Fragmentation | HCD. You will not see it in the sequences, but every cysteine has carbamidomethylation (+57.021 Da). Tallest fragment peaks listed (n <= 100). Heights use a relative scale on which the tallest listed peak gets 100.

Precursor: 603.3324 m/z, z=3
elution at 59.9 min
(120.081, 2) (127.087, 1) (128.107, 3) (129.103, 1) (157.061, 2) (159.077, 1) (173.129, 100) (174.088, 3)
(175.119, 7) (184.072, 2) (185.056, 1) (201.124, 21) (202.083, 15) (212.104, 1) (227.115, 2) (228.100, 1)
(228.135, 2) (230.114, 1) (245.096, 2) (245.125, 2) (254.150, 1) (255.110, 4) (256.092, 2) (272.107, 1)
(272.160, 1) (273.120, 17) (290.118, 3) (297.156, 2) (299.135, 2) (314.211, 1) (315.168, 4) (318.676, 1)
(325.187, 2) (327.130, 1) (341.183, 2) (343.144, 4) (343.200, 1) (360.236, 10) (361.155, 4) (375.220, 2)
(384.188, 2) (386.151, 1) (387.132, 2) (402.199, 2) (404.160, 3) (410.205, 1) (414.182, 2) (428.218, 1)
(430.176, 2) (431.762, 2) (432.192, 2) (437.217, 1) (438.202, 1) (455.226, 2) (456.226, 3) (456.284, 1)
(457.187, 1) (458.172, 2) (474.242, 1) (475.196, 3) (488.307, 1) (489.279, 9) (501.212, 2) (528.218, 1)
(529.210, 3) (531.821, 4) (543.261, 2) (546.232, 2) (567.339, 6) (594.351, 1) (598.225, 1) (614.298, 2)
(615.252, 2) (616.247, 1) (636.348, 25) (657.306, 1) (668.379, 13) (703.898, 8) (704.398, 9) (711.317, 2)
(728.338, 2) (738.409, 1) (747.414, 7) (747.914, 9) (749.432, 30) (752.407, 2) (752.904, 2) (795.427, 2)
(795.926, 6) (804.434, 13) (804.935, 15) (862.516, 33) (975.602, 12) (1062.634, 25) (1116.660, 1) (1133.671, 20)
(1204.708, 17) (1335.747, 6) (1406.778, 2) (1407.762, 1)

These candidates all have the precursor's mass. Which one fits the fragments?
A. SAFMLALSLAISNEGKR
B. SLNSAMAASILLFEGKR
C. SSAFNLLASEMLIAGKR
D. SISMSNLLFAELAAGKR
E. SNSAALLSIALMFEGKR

Best fit: B
Count the b and y ions that match: 5 for A, 25 for B, 3 for C, 4 for D and 6 for E.

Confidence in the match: 99%
Peak assignments: 120.08: imm F; 159.08: internal SA; 173.13: a2; 174.09: internal NS-CO; 175.12: y1; 184.07: internal NS-H2O; 201.12: b2; 202.08: internal NS; 212.10: internal AAS-H2O; 228.14: internal LN; 230.11: internal AAS; 254.15: internal ASI-H2O; 255.11: internal NSA-H2O; 272.11: internal SAM-H2O; 272.16: internal ASI; 273.12: internal NSA; 290.12: internal SAM; 297.16: b3-H2O; 314.21: internal SIL; 315.17: b3; 318.68: y5 2+; 343.20: internal AASI; 360.24: y3; 361.16: internal SAMA; 375.22: y6 2+; 384.19: b4-H2O; 402.20: b4; 404.16: internal NSAM; 431.76: y7 2+; 455.23: b5-H2O; 488.31: y8 2+; 489.28: y4; 531.82: y9 2+; 567.34: y10 2+; 636.35: y5; 657.31: b7-H2O; 668.38: y12 2+; 703.90: y13 2+; 704.40: y13 2+ 13C; 728.34: b8-H2O; 738.41: y14-H2O 2+; 747.41: y14 2+; 747.91: y14 2+ 13C; 749.43: y6; 795.43: y15-H2O 2+; 795.93: y15-NH3 2+; 804.43: y15 2+; 804.94: y15 2+ 13C; 862.52: y7; 975.60: y8; 1062.63: y9; 1133.67: y10; 1204.71: y11; 1335.75: y12; 1406.78: y13